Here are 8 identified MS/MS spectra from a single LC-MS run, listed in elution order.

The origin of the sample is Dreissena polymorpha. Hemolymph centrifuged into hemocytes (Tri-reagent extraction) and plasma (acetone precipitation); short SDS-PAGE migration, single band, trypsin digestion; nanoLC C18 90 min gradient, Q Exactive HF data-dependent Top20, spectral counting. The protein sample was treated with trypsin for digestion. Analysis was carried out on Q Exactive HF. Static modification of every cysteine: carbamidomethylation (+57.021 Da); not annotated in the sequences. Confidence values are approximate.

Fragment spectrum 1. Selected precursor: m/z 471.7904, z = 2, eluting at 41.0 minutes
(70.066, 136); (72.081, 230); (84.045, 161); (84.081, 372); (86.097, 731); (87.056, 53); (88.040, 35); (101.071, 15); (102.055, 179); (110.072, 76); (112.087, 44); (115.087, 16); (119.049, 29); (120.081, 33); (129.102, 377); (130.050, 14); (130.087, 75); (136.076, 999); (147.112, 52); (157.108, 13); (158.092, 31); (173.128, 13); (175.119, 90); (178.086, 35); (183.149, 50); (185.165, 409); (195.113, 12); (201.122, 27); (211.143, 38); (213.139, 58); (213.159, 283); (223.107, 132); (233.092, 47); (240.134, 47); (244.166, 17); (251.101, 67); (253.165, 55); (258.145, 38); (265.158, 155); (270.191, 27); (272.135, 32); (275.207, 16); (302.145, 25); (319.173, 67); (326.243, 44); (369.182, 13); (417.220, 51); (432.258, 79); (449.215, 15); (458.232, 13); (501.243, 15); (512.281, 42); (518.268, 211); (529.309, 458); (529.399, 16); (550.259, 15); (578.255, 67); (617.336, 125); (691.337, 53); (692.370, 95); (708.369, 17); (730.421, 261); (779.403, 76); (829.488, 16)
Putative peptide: IVLVTGANR
Reliability: firm, 99%
Theoretical neutral mass: 941.5658 Da; Precursor error: +0.5 ppm
Peaks accounted for:
  175.119 y1
  417.220 y4
  518.268 y5
  617.336 y6
  730.421 y7
  829.488 y8
  213.159 b2
  326.243 b3
  157.108 y1-H2O
  158.092 y1-NH3
  272.135 y2-NH3
  501.243 y5-NH3
  185.165 a2
  240.134 int. VTG-H2O
  258.145 int. VTG
  72.081 immonium V
  86.097 immonium L/I
  87.056 immonium N
  112.087 immonium R-NH3

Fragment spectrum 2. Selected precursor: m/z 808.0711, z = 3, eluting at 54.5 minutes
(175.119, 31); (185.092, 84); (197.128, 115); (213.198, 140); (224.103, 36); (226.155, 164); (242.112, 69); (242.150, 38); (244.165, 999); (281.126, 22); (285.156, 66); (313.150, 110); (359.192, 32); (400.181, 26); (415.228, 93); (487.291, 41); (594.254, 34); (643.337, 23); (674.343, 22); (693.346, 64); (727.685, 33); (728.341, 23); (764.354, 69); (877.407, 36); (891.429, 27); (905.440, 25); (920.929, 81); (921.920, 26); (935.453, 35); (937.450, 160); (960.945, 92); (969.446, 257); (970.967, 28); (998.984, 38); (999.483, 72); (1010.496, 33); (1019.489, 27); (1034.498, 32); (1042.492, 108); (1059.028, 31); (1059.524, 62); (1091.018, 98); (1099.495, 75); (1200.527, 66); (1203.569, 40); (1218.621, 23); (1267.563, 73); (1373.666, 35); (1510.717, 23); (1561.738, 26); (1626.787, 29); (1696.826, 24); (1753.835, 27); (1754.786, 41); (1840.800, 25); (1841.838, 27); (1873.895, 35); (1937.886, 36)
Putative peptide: AAVPSGASTGIYEALEM[Oxidation]RDKDPK
Reliability: firm, 99%
Theoretical neutral mass: 2421.1846 Da; Precursor error: +2.8 ppm; Organism: Dreissena polymorpha
Peaks accounted for:
  244.165 y2
  359.192 y3
  487.291 y4
  905.440 y7
  1034.498 y8
  1218.621 y10
  674.343 y11++
  1510.717 y12
  891.429 y15++
  998.984 y18++
  1042.492 y19++
  1091.018 y20++
  727.685 y20+++
  242.150 b3
  226.155 y2-H2O
  1010.496 y19-CH4SO++
  1059.028 y20-CH4SO++
  224.103 int. PSG-H2O
  242.112 int. PSG
  313.150 int. PSGA
  400.181 int. PSGAS
  999.483 y18++ M+1
  1059.524 y20-CH4SO++ M+1

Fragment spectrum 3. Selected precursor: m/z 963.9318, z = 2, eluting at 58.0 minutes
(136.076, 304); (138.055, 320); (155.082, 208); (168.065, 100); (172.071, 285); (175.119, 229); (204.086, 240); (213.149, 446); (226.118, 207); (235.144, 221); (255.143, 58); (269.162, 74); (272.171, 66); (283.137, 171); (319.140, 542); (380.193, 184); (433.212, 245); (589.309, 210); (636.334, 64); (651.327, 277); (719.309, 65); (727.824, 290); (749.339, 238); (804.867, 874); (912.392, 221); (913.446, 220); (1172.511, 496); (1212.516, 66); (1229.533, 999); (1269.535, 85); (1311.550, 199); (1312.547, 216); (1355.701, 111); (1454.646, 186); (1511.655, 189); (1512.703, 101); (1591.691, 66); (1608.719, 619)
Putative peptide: NGFPGPQGPYYCGVGSNR
Reliability: firm, 99%
Theoretical neutral mass: 1925.8479 Da; Precursor error: +0.6 ppm; Organism: Dreissena polymorpha
Peaks accounted for:
  175.119 y1
  433.212 y4
  589.309 y6
  749.339 y7
  912.392 y8
  1172.511 y10
  1229.533 y11
  1454.646 y13
  727.824 y13++
  1511.655 y14
  1608.719 y15
  804.867 y15++
  172.071 b2
  319.140 b3
  1212.516 y11-NH3
  719.309 y13-NH3++
  1591.691 y15-NH3
  155.082 int. PG
  226.118 int. PQ
  283.137 int. GPQ
  380.193 int. PGPQ
  136.076 immonium Y

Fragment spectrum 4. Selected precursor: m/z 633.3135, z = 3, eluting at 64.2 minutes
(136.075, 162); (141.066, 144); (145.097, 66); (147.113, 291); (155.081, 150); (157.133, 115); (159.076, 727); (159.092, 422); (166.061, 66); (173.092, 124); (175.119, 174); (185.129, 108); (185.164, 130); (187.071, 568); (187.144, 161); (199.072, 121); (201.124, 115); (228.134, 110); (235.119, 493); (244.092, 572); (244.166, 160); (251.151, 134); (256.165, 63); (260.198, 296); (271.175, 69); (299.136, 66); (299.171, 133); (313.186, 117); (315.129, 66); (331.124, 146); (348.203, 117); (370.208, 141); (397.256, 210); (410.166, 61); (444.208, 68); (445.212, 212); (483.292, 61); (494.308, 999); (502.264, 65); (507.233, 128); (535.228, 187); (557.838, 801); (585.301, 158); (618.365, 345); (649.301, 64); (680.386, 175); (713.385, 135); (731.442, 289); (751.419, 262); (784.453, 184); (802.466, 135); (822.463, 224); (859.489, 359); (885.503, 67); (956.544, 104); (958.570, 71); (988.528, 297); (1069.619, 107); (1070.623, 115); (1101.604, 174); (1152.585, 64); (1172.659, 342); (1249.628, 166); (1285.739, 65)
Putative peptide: YGPSLMPGGSEAAWPHIK
Reliability: firm, 99%
Theoretical neutral mass: 1896.9193 Da; Precursor error: -0.3 ppm; Organism: Dreissena polymorpha
Peaks accounted for:
  147.113 y1
  260.198 y2
  397.256 y3
  494.308 y4
  680.386 y5
  751.419 y6
  822.463 y7
  1152.585 y11
  1249.628 y12
  649.301 b6
  299.136 int. PGGS
  331.124 int. GGSE
  348.203 int. PHI
  136.075 immonium Y
  159.092 immonium W
Likely co-fragmented peptide: DAGAGGLALAIEGPSKTEIK, charge 3, m/z 633.34; its peaks: b2 187.071, b3 244.092, b4 315.129, y7 802.466, y8 859.489, y9 988.528, y12 1285.739

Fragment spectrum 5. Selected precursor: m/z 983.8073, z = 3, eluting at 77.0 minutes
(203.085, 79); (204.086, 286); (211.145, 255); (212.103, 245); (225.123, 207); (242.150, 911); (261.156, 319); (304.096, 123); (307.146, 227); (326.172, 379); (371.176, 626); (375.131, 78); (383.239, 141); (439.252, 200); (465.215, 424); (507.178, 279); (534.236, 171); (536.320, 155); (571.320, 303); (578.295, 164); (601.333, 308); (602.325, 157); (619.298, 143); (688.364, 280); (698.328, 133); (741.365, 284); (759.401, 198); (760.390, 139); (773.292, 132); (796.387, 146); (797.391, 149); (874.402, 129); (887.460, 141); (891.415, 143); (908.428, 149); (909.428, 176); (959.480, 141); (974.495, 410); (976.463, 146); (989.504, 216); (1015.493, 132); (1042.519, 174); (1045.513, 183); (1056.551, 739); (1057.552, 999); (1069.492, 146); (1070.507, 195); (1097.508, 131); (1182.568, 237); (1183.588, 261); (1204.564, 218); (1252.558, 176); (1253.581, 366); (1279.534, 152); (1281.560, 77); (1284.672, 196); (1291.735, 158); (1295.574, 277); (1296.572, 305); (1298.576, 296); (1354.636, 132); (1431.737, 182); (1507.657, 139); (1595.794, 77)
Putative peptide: IQIGMDVAASEFCKDELYDLDFKNK
Reliability: good, 90%
Theoretical neutral mass: 2948.3936 Da; Precursor error: +2.2 ppm; Organism: Dreissena polymorpha
Peaks accounted for:
  261.156 y2
  536.320 y4
  326.172 y5++
  1042.519 y8
  1354.636 y23++
  242.150 b2
  909.428 y14-NH3++
  225.123 b2-NH3
Likely co-fragmented peptide: AMEAGGQTTFCLQMENMASQASPSIER, charge 3, m/z 982.44; its peaks: b2 203.085, y5 601.333, y6 688.364, y7 759.401, y8 887.460, y9 974.495

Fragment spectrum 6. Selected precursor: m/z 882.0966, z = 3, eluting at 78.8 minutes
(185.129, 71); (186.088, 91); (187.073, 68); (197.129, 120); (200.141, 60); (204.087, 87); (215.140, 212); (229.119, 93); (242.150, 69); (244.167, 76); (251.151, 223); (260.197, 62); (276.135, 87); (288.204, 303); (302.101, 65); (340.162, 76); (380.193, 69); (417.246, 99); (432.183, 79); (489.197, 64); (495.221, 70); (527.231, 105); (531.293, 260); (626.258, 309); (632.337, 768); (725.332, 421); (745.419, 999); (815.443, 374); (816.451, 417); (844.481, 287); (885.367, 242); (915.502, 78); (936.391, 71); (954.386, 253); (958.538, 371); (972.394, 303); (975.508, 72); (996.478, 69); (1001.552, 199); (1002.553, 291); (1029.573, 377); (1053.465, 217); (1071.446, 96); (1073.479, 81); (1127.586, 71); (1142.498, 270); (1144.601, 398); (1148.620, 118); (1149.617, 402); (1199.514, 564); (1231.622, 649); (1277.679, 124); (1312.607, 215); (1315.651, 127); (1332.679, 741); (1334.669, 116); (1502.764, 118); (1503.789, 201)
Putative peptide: LHEDMVCSVAGITSDANVLTNELR
Reliability: firm, 99%
Theoretical neutral mass: 2643.2633 Da; Precursor error: +1.8 ppm; Organism: Dreissena polymorpha
Peaks accounted for:
  288.204 y2
  417.246 y3
  531.293 y4
  632.337 y5
  745.419 y6
  844.481 y7
  958.538 y8
  1029.573 y9
  1144.601 y10
  1231.622 y11
  1332.679 y12
  1502.764 y14
  251.151 b2
  380.193 b3
  495.221 b4
  626.258 b5
  725.332 b6
  885.367 b7
  972.394 b8
  1071.446 b9
  1142.498 b10
  1199.514 b11
  1312.607 b12
  1127.586 y10-NH3
  1315.651 y12-NH3
  954.386 b8-H2O
  1053.465 b9-H2O
  527.231 b9-H2O++
  186.088 int. AN
  187.073 int. DA
  197.129 int. IT-H2O
  215.140 int. IT
  242.150 int. AGI

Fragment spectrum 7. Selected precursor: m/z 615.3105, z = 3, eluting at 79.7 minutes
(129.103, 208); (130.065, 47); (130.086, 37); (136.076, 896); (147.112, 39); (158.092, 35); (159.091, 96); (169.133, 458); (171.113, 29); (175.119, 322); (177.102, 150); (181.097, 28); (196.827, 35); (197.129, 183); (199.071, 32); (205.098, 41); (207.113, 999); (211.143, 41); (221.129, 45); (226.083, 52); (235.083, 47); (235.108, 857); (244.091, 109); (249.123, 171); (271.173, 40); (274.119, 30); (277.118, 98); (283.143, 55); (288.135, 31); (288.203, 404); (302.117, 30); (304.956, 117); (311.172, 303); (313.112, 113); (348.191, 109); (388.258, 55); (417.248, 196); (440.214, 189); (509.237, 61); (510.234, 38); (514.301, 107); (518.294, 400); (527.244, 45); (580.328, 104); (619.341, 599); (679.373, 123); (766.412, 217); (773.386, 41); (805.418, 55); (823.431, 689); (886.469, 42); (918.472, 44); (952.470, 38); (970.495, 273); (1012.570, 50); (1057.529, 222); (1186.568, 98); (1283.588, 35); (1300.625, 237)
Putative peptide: AYLPVNESFGFTTELR
Reliability: firm, 99%
Theoretical neutral mass: 1842.9152 Da; Precursor error: -3.0 ppm; Organism: Dreissena polymorpha
Peaks accounted for:
  175.119 y1
  288.203 y2
  417.248 y3
  518.294 y4
  619.341 y5
  766.412 y6
  823.431 y7
  970.495 y8
  1057.529 y9
  1186.568 y10
  1300.625 y11
  805.418 y14++
  235.108 b2
  348.191 b3
  158.092 y1-NH3
  271.173 y2-NH3
  1283.588 y11-NH3
  207.113 a2
  169.133 int. PV-CO
  177.102 int. FG-CO
  197.129 int. PV
  205.098 int. FG
  211.143 int. LP
  221.129 int. FT-CO
  226.083 int. NE-H2O
  244.091 int. NE
  249.123 int. FT
  311.172 int. PVN
  440.214 int. PVNE
  527.244 int. PVNES
  136.076 immonium Y

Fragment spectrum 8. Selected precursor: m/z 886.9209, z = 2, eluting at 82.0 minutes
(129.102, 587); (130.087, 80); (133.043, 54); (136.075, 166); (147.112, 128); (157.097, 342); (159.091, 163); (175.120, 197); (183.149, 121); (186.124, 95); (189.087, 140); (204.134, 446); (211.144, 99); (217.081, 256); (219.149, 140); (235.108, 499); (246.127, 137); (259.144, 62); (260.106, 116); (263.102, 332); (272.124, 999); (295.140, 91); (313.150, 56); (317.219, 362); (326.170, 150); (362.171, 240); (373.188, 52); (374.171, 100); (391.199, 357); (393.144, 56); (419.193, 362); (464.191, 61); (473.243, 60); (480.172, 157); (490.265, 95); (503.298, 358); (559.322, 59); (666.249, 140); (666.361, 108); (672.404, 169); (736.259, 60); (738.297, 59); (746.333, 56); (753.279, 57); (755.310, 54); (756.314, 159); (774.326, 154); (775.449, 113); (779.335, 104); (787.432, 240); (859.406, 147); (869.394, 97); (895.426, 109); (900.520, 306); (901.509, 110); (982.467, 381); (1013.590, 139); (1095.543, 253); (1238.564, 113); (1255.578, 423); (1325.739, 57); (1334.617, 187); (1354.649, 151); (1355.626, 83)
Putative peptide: GVDFVCISDNYWLGK
Reliability: firm, 99%
Theoretical neutral mass: 1771.8240 Da; Precursor error: +1.9 ppm; Organism: Dreissena polymorpha
Peaks accounted for:
  147.112 y1
  204.134 y2
  317.219 y3
  503.298 y4
  666.361 y5
  895.426 y7
  982.467 y8
  1095.543 y9
  1255.578 y10
  1354.649 y11
  157.097 b2
  272.124 b3
  419.193 b4
  130.087 y1-NH3
  186.124 y2-H2O
  129.102 a2
  391.199 a4
  235.108 int. DF-CO
  260.106 int. VC
  263.102 int. DF
  362.171 int. VDF
  373.188 int. VCI
  464.191 int. NYW
  480.172 int. SDNY
  133.043 immonium C(cam)
  136.075 immonium Y
  159.091 immonium W